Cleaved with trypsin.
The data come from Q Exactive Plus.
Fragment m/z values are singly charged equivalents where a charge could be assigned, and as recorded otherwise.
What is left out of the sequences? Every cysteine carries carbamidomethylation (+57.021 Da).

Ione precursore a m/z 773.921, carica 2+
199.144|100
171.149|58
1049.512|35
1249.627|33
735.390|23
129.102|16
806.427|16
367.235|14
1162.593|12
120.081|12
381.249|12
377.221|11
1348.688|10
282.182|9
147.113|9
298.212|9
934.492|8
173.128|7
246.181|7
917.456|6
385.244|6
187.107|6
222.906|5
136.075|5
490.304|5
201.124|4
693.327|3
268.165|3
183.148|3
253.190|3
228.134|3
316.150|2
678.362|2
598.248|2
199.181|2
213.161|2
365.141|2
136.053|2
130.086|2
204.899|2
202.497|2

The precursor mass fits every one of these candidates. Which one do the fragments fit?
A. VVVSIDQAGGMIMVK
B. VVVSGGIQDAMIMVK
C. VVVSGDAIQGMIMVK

A, sequence VVVSIDQAGGMIMVK. b and y ions with a match: 15 for A, 10 for B and 12 for C.

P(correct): 99%
Assignments: b2 199.144 | a2 171.149 | y10 1049.512 | y12 1249.627 | y7 735.390 | y1-H2O 129.102 | y8 806.427 | b4-H2O 367.235 | y11 1162.593 | y3 377.221 | y13 1348.688 | y1 147.113 | b3 298.212 | y9 934.492 | internal SI-CO 173.128 | y2 246.181 | y9-NH3 917.456 | b4 385.244 | internal VS 187.107 | y4 490.304 | internal SI 201.124 | internal SID 316.150 | y6 678.362 | y1-NH3 130.086